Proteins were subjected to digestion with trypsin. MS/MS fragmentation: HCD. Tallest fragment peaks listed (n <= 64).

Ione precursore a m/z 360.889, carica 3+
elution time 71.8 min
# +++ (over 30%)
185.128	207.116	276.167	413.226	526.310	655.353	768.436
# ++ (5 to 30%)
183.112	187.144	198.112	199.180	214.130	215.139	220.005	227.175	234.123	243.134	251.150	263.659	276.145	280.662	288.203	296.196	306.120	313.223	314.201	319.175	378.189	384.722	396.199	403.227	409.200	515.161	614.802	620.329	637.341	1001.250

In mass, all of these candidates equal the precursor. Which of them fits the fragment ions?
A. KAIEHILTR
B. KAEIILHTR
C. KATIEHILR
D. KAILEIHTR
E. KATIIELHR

Option D, KAILEIHTR.

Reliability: almost certain
Peaks accounted for: b2-NH3 = 183.112; internal AI = 185.128; y3-H2O^2+ = 198.112; internal IL-CO = 199.180; y3^2+ = 207.116; internal LE-CO = 215.139; internal IL = 227.175; internal LE = 243.134; internal IH = 251.150; y4^2+ = 263.659; y2 = 276.167; b3-NH3 = 296.196; b3 = 313.223; y5-H2O^2+ = 319.175; y6^2+ = 384.722; y3-NH3 = 396.199; y3 = 413.226; y4 = 526.310; y5-H2O = 637.341; y5 = 655.353; y6 = 768.436